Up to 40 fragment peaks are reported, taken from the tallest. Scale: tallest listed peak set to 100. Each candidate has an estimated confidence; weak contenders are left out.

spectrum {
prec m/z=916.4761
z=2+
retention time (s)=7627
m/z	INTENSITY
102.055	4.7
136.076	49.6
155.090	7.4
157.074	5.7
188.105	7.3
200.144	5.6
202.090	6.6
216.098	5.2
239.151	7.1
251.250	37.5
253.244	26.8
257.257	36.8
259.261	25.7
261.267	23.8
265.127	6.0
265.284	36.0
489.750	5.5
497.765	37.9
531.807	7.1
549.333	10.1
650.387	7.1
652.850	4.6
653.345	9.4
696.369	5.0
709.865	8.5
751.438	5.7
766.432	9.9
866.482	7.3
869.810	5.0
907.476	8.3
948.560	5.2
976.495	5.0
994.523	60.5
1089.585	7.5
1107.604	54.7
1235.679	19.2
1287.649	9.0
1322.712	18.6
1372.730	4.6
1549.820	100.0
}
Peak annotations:
b2 +(tmtpro)-LM: 549.333
b3 +T: 650.387
b4 +T: 751.438
b6 +NE: 994.523
b7 +I: 1107.604
b8 +Q: 1235.679
b9 +S: 1322.712
b11 +NI: 1549.820
y1-H2O: 102.055
b6-H2O: 976.495
b7-H2O: 1089.585
prec-H2O²⁺: 907.476
int. TN-CO: 188.105
int. TN: 216.098
immonium Y: 136.076
Candidates, best first:
#1 (tmtpro)-LMTTNEIQSNIYT (99%)
Molecular formula: C73[13C]7H131N17[15N]2O27S
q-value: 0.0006
Taxon: Cricetulus griseus
Measured neutral mass: 1830.938 Da

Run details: The sample under study is from Cricetulus griseus. Experimental condition: run type: fraction series; strain: CHO-K1 GS; material: cells; extract: tryptic peptides, high pH reversed-phase fraction; fraction: fraction 2. Proteins were proteolysed with trypsin. The spectra were recorded on timsTOF Pro.